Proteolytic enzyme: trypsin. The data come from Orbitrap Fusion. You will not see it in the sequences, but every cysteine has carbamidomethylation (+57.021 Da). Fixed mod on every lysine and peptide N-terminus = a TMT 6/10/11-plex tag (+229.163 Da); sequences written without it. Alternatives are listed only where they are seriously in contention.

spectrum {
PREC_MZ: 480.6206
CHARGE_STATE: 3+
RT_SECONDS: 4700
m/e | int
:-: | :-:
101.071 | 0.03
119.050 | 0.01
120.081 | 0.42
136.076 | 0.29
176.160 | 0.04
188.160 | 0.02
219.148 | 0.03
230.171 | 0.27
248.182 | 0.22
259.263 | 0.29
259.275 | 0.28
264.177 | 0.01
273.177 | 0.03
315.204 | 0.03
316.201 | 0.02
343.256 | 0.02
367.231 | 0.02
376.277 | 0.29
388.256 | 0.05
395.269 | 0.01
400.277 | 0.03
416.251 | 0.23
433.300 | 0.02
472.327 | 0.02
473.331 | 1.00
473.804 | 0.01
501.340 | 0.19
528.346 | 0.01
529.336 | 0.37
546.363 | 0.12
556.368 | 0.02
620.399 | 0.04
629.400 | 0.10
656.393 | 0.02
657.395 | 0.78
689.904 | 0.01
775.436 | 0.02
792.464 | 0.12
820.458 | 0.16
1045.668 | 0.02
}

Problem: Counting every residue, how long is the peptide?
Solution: 7 residues.

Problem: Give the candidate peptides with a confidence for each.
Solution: {"WIQYFPK": 0.99}

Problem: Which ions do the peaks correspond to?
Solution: 376.277: y1; 473.331: y2; 620.399: y3; 416.251: b1; 529.336: b2; 657.395: b3; 820.458: b4; 388.256: a1; 501.340: a2; 629.400: a3; 792.464: a4; 101.071: Imm-Q; 120.081: Imm-F; 136.076: Imm-Y; 230.171: intact tag

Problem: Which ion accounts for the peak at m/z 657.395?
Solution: It is b3 at m/z 657.395: the first 3 residues (WIQ), charge 1+.

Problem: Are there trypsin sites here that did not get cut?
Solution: No.

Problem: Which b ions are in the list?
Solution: b1, b2, b3 and b4.